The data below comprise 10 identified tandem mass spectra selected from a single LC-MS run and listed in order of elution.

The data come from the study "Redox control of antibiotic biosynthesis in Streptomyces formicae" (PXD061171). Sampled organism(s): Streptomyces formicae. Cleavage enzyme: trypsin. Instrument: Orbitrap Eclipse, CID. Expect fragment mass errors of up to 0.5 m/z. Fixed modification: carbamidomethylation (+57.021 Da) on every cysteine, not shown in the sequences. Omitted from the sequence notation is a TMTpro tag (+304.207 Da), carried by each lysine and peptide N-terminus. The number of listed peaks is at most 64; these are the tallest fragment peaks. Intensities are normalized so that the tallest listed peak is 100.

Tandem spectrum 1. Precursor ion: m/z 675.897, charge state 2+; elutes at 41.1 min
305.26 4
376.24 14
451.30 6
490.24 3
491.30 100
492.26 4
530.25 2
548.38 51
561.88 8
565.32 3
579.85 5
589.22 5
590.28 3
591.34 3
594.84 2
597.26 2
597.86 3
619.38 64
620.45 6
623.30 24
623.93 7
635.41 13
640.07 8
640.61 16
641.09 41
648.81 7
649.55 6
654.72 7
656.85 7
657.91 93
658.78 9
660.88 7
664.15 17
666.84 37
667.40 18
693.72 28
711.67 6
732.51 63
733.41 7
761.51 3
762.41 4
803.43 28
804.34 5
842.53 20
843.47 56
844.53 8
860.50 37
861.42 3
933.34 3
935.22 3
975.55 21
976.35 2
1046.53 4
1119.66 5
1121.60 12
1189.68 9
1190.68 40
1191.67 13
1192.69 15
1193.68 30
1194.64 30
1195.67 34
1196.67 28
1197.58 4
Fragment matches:
- y1, 451.30
- y2, 548.38
- y3, 635.41
- y4, 732.51
- y5, 860.50
- y6, 975.55
- b1, 376.24
- b2, 491.30
- b3, 619.38
- b5, 803.43
- y5-H2O, 842.53
- y5-NH3, 843.47
- precursor-H2O++, 666.84
- b2 13C, 492.26
- b3 13C, 620.45
- y4 13C, 733.41
- b5 13C, 804.34
- y5-NH3 13C, 844.53
- y5 13C, 861.42
Likeliest peptide: ADQPSPK - 99%

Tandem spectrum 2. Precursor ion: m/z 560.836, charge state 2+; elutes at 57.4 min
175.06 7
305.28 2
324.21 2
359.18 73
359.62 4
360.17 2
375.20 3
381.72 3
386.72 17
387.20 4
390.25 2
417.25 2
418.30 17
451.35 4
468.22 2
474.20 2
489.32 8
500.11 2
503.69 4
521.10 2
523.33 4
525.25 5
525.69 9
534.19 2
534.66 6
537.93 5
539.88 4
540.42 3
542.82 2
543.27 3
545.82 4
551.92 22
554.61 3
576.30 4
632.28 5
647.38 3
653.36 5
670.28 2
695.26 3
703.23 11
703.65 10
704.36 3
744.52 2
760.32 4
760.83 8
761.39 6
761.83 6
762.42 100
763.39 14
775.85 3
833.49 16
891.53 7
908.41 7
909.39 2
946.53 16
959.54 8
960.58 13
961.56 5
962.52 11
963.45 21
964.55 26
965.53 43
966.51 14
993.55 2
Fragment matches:
- y1, 175.06
- y3, 359.18
- y4, 474.20
- y6, 632.28
- y7, 703.23
- b1, 418.30
- b2, 489.32
- b3, 576.30
- b4, 647.38
- b5, 762.42
- b6, 833.49
- b7, 946.53
- a1, 390.25
- precursor-H2O++, 551.92
- b5 13C, 763.39
Likeliest peptide: LASADALR - 99%

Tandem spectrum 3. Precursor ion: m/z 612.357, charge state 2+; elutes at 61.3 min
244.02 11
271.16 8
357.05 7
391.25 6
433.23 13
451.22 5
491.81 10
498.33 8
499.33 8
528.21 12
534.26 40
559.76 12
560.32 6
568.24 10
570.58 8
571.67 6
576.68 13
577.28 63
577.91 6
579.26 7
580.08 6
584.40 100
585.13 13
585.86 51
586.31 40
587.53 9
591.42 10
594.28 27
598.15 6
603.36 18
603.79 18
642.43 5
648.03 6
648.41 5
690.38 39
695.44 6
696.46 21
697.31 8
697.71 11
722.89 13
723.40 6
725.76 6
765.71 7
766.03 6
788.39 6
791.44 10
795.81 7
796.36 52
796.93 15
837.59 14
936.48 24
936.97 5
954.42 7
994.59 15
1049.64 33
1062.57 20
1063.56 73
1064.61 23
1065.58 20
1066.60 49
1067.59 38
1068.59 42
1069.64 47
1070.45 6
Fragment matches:
- y4, 534.26
- y6, 791.44
- b1, 433.23
- b3, 690.38
- b4, 837.59
- b5, 936.48
- b6, 1049.64
- y2-NH3, 271.16
- precursor-H2O++, 603.36
Likeliest peptide: QQEFVLR - 90%

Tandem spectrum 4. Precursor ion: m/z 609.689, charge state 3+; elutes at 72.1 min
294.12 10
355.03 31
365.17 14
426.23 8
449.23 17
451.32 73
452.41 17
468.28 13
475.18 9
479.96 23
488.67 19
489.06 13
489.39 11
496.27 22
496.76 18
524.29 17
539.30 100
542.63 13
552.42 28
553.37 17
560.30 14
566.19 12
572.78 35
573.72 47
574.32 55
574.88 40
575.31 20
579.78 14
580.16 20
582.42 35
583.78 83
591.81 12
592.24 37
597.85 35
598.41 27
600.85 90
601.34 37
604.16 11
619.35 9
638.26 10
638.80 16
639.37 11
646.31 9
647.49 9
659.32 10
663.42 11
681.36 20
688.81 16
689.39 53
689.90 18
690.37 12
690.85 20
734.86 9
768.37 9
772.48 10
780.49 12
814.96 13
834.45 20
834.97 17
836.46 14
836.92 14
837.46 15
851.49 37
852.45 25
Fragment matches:
- y1, 451.32
- y2, 552.42
- y4, 780.49
- y6++, 489.06
- y10++, 689.90
- b2, 449.23
- b6, 851.49
- b6++, 426.23
- b8++, 524.29
- y8++ or b9++, 573.72
- y3-H2O or b4-H2O, 663.42
- b4 or y3, 681.36
- y1 13C, 452.41
- b6 13C, 852.45
Likeliest peptide: GSMTGLPVVETK - 99%

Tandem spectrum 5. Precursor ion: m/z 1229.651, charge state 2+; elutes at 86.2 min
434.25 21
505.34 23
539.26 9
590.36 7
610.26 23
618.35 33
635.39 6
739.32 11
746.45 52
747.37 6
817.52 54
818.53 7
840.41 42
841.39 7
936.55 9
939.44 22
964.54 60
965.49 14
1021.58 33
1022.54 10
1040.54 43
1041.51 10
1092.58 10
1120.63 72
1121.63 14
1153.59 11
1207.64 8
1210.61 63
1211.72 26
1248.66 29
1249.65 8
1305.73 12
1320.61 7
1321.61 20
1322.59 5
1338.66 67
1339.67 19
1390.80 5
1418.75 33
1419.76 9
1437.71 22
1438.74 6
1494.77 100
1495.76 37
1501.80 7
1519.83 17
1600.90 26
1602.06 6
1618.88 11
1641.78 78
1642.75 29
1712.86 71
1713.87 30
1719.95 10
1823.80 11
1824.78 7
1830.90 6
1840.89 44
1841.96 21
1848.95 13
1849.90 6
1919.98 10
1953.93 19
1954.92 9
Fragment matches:
- y5, 539.26
- y6, 610.26
- y7, 739.32
- y8, 840.41
- y9, 939.44
- y10, 1040.54
- y11, 1153.59
- y12, 1210.61
- y13, 1338.66
- y14, 1437.71
- y15, 1494.77
- y16, 1641.78
- y17, 1712.86
- y18, 1840.89
- y19, 1953.93
- b1, 434.25
- b2, 505.34
- b3, 618.35
- b4, 746.45
- b5, 817.52
- b6, 964.54
- b7, 1021.58
- b8, 1120.63
- b9, 1248.66
- b10, 1305.73
- b11, 1418.75
- b12, 1519.83
- b13, 1618.88
- b14, 1719.95
- b15, 1848.95
- b16, 1919.98
- y13-H2O, 1320.61
- y13-NH3, 1321.61
- y18-NH3, 1823.80
- b12-H2O, 1501.80
- b13-H2O, 1600.90
- b15-H2O, 1830.90
- a3, 590.36
- a6, 936.55
- a8, 1092.58
- a11, 1390.80
- b4 13C, 747.37
- b5 13C, 818.53
- y8 13C, 841.39
- b6 13C, 965.49
- b7 13C, 1022.54
- y10 13C, 1041.51
- b8 13C, 1121.63
- y12 13C, 1211.72
- b9 13C, 1249.65
- y13-NH3 13C, 1322.59
- y13 13C, 1339.67
- y14 13C, 1438.74
- y15 13C, 1495.76
- b13-H2O 13C, 1602.06
- y16 13C, 1642.75
- y17 13C, 1713.87
- y18-NH3 13C, 1824.78
- y18 13C, 1841.96
- b15 13C, 1849.90
- y19 13C, 1954.92
Likeliest peptide: EALQAFGVQGLTVTEASGYGR - 99%

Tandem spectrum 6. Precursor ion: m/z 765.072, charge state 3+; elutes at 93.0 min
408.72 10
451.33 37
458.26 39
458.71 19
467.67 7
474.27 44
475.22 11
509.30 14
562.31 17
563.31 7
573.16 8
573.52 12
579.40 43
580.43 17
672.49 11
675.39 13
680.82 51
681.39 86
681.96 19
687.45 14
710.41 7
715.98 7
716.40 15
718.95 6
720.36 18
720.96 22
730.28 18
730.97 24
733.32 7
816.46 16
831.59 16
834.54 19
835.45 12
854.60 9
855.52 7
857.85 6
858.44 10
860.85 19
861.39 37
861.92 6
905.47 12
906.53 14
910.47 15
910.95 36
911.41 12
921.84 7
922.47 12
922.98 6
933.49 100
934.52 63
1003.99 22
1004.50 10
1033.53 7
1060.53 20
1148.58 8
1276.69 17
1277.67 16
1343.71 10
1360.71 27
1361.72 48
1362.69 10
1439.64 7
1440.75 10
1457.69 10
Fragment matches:
- y3, 474.27
- y5, 720.36
- y7, 905.47
- y8, 1033.53
- y11, 1360.71
- y11++, 680.82
- b4, 733.32
- b6, 933.49
- b13++, 861.39
- b14++, 910.95
- b15++, 1003.99
- b16++, 1060.53
- y11-NH3, 1343.71
- b4-NH3, 716.40
- b11++ or y12++, 730.28
- b5-H2O or y6-H2O, 816.46
- y6 or b5, 834.54
- y3 13C, 475.22
- b6 13C, 934.52
Likeliest peptide: GQGWTVPETQANFVWLR - 99%

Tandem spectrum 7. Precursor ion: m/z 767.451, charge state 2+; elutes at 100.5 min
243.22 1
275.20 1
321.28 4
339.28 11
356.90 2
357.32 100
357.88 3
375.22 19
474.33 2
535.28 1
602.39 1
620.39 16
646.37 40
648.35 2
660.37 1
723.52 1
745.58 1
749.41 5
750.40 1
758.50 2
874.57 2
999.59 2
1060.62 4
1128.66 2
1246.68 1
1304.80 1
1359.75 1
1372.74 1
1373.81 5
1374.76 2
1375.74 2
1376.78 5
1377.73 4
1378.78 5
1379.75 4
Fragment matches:
- y3, 474.33
- b2, 535.28
- b3, 648.35
- b5, 874.57
- b7, 1060.62
- b8, 1246.68
- b9, 1359.75
- a3, 620.39
- precursor-H2O++, 758.50
Likeliest peptide: TELLLGEWLR - 90%

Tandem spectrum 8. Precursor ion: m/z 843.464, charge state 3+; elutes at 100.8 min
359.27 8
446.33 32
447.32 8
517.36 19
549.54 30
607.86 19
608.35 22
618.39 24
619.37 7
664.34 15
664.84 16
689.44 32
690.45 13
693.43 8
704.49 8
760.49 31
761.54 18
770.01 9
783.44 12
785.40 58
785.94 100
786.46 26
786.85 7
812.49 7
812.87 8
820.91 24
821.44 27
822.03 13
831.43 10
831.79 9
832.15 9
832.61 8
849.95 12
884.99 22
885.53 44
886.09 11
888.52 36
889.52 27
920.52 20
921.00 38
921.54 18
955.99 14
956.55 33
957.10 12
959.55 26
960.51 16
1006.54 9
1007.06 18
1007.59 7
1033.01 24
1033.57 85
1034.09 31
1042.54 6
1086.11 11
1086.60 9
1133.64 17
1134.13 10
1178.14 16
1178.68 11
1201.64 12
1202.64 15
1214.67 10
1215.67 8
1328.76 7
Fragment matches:
- y3, 359.27
- y4, 446.33
- y5, 517.36
- y6, 618.39
- y7, 689.44
- y8, 760.49
- y9, 831.43
- y10, 888.52
- y11, 959.55
- y14, 1201.64
- b5, 704.49
- b9, 1214.67
- b13++, 785.40
- b14++, 820.91
- b16++, 884.99
- b17++, 920.52
- b18++, 955.99
- b19++, 1006.54
- b20++, 1042.54
- y4 13C, 447.32
- y6 13C, 619.37
- y7 13C, 690.45
- y8 13C, 761.54
- y11 13C, 960.51
- b9 13C, 1215.67
Likeliest peptide: ATGAVFTYVLGNAAGAAATASLAR - 90%

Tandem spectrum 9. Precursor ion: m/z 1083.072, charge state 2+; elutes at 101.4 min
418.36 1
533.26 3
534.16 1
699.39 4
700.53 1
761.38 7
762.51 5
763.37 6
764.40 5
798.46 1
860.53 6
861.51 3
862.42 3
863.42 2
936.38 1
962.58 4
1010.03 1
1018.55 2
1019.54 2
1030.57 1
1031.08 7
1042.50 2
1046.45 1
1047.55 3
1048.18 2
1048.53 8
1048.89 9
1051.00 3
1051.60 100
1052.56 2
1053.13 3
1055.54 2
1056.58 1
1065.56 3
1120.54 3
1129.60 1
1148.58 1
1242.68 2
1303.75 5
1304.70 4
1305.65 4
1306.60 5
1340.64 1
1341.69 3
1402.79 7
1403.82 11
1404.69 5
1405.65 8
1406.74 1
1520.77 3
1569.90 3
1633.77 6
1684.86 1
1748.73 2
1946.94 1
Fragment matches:
- y6, 763.37
- y7, 862.42
- b2, 533.26
- b4, 761.38
- b5, 860.53
- b9, 1303.75
- b10, 1402.79
- b7-H2O, 1129.60
- b12-NH3, 1569.90
- b2 13C, 534.16
- b5 13C, 861.51
- y7 13C, 863.42
- b9 13C, 1304.70
Likeliest peptide: LDLDVWTGVVPSWM[Oxidation]AR - 90%

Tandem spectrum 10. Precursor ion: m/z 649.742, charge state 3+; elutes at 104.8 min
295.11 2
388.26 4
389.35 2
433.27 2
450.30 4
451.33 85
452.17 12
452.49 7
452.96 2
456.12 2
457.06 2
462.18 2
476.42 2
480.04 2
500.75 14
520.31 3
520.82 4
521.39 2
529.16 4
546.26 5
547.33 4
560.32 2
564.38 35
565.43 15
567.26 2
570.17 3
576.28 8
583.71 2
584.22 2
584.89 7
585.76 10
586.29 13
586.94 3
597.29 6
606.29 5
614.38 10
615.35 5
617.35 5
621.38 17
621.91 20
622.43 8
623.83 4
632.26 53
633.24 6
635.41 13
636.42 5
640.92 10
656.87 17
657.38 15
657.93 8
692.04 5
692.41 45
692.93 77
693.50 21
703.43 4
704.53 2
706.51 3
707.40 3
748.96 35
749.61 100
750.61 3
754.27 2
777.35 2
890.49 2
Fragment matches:
- y1, 451.33
- y2, 564.38
- y3, 635.41
- y4, 706.51
- b4, 703.43
- b9++, 586.29
- b10++, 621.38
- b11++, 656.87
- b12++, 692.41
- b13++, 748.96
- y10-NH3++ or y10-H2O++, 614.38
- y1 13C, 452.17
- y2 13C, 565.43
- y3 13C, 636.42
- b4 13C, 704.53
Likeliest peptide: LDGIPASVLAAALK - 99%